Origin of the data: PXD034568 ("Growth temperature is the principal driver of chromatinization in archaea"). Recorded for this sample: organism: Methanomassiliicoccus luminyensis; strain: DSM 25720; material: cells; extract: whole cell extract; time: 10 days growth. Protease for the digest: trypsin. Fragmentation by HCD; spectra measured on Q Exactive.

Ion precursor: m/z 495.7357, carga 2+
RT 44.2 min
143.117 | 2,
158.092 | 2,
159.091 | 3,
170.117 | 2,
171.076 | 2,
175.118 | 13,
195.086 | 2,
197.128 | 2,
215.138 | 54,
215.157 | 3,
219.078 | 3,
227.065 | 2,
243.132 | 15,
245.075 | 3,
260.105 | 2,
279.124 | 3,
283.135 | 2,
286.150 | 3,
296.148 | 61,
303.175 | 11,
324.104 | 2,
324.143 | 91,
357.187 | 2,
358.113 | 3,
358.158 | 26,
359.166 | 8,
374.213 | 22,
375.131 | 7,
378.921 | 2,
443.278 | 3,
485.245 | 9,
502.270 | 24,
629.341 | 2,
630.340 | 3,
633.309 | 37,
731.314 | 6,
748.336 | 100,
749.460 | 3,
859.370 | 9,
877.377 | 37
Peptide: LEDMQAGAR
Certainty: near certain, 99%
Elemental formula: C39H67N13O15S; Theoretical neutral mass: 989.4600 Da; Share of listed intensity explained: 66%; Backbone bonds with an ion: 7 of 8; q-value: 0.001; Protein match: Cysteine--tRNA ligase (cysS, R9T5K8); Residues: 161-169; Order not fixed by the main ion series: G7-A8
Fragment matches: y1 at 175.12; y3 at 303.18; y4 at 374.21; y5 at 502.27; y6 at 633.31; y7 at 748.34; y8 at 877.38; b2 at 243.13; b3 at 358.16; y1-NH3 at 158.09; y3-NH3 at 286.15; y4-NH3 at 357.19; y5-NH3 at 485.25; y7-NH3 at 731.31; y8-H2O at 859.37; a2 at 215.14; int. ED-H2O at 227.07; int. ED at 245.08; int. MQ at 260.11; int. DMQ at 375.13